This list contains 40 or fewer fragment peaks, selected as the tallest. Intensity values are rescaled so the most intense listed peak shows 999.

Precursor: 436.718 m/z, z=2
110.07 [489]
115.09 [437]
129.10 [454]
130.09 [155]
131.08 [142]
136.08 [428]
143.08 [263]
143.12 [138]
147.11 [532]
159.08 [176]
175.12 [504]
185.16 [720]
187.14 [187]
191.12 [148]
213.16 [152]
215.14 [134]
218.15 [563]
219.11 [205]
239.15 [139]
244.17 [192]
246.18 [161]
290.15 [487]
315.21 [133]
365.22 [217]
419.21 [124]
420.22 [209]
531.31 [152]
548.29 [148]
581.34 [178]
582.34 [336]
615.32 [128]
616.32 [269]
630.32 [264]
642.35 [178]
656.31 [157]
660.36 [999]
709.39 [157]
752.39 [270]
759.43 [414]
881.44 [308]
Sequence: NGAWEAPK - fairly confident
Modifications: none
Elemental formula: C39H57N11O12
Share of listed intensity explained: 15%
Bonds covered: 4 of 7
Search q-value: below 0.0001
Protein: Branched-chain-amino-acid aminotransferase (Celly_0337, F0RHR3)
Protein's organism: Cellulophaga lytica
Fragment ions:
147.11,y1
244.17,y2
315.21,y3
630.32,y5
129.10,y1-18
130.09,y1-17

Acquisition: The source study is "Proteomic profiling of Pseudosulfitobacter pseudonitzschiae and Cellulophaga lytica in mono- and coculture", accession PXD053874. The study covers Cellulophaga lytica and Pseudosulfitobacter pseudonitzschiae. The study examines how coculture on agar affects the proteomes of the marine bacteria Pseudosulfitobacter pseudonitzschiae SW and Cellulophaga lytica PlyA2, which interact through microbial hitchhiking. Monocultures of each strain and cocultures were grown on rich marine agar, with four biological replicate plates per condition, and analysed by label-free shotgun proteomics. Cells harvested from RMAR agar plates, lysed in SDS/DTT buffer by sonication, digested using protein aggregation capture on microparticles; nano-LC (nLC1000) Orbitrap Exploris 480 data-dependent MS/MS, label-free quantification with MaxQuant. The sample: material: cells from agar colonies; medium: RMAR agar (1.2% agar). Proteins were subjected to digestion with trypsin. How were the spectra acquired? On Orbitrap Exploris 480, using HCD.